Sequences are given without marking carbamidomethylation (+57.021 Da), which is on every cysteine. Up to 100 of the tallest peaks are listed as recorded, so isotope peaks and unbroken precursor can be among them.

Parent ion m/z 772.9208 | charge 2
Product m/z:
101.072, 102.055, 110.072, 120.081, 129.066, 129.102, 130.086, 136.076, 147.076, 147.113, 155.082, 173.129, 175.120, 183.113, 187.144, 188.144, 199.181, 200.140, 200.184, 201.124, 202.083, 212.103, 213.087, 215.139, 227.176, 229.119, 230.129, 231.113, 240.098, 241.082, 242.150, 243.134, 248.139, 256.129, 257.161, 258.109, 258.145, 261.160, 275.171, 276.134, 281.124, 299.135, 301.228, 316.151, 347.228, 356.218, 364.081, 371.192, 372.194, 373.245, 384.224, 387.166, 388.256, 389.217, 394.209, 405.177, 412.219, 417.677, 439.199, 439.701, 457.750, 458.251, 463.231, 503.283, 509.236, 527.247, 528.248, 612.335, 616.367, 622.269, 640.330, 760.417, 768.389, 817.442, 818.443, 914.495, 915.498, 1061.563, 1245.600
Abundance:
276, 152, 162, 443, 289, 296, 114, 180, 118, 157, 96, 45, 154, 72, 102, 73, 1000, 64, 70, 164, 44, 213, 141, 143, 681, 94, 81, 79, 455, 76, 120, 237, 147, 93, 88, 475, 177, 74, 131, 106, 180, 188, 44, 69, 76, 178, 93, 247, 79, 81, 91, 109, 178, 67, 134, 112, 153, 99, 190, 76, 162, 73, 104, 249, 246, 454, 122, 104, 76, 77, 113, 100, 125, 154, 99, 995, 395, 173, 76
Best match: ILEQFPGGSIDLQK [secure]
Mods: none
Chemical formula: C70H113N17O22
Calculated mass: 1543.8246 Da
Precursor error: +1.6 ppm
Share of listed intensity explained: 59%
Taxon: Rattus norvegicus
Observed mass: 1543.827 Da
Residues whose order the peaks leave open: G8-S9
Peak labels:
147.113: y1
275.171: y2
388.256: y3
503.283: y4
616.367: y5
760.417: y7
817.442: y8
914.495: y9
457.750: y9²⁺
1061.563: y10
227.176: b2
356.218: b3
129.102: y1-H2O
130.086: y1-NH3
257.161: y2-H2O
258.145: y2-NH3
768.389: b7-NH3
199.181: a2
202.083: GGS internal
212.103: PGG internal
299.135: PGGS internal
316.151: SID internal
371.192: LEQ internal
387.166: EQF-H2O internal
405.177: EQF internal
412.219: PGGSI internal
527.247: PGGSID internal
101.072: immonium Q
102.055: immonium E
120.081: immonium F
200.184: a2 M+1
372.194: LEQ internal M+1
458.251: y9²⁺ M+1
528.248: PGGSID internal M+1
818.443: y8 M+1
915.498: y9 M+1

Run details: Sampled organism(s): Rattus norvegicus. The sample: method: nanoLC-MS/MS, data-dependent acquisition, label-free. Digestion protease: trypsin.